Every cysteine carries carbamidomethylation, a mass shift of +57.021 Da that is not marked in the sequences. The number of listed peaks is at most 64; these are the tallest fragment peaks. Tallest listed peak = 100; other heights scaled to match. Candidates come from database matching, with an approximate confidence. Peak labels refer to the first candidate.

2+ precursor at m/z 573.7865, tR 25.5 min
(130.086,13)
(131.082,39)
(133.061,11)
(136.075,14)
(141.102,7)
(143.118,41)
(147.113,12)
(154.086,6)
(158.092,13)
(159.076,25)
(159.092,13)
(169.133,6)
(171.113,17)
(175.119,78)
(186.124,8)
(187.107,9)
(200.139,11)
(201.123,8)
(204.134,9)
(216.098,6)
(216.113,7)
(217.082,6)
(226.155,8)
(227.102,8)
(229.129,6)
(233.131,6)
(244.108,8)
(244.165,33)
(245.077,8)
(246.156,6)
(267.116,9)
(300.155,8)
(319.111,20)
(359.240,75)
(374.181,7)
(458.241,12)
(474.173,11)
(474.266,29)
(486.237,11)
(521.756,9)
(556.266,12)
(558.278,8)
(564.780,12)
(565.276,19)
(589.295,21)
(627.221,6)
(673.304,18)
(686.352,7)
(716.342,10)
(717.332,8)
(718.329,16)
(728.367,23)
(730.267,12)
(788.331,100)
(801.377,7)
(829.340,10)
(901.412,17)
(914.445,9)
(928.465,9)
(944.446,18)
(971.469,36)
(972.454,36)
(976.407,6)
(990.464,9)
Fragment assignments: y1 at 175.12, y2 at 246.16, y3 at 359.24, y4 at 474.27, y5 at 589.30, b2 at 159.08, b3 at 216.10, b5 at 558.28, b6 at 673.30, b7 at 788.33, b8 at 901.41, b9 at 972.45, y1-NH3 at 158.09, y2-NH3 at 229.13, y6-NH3 at 728.37, y7-NH3 at 914.45, y8-NH3 at 971.47, y8-NH3(2+) at 486.24, y9-NH3(2+) at 521.76, a2 at 131.08, prec-H2O(2+) at 564.78, prec-NH3(2+) at 565.28, int(GW-CO) at 216.11, int(GW) at 244.11, int(DLA) at 300.16, Imm-W at 159.09
Candidate sequences:
- SAGWRDDLAR, 0.99
Elemental formula: C48H75N17O16
Calculated monoisotopic mass: 1145.5578 Da
Cleavages seen: 7 of 9
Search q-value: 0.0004
Protein: Glutamate receptor ionotropic, NMDA 2D (Grin2d, Q03391)
Neutral mass: 1145.558 Da

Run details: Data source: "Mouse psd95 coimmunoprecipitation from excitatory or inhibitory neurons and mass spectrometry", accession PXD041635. The sample is from Mus musculus. Conditions of this sample: genotype: PSD95-GFP knock-in, Cre in vGAT inhibitory neurons; neuron type: inhibitory; extract: GFP nanobody pull-down of PSD95 complexes. Proteins were subjected to digestion with trypsin. The fragmentation method was HCD, and the measurements were made on LTQ.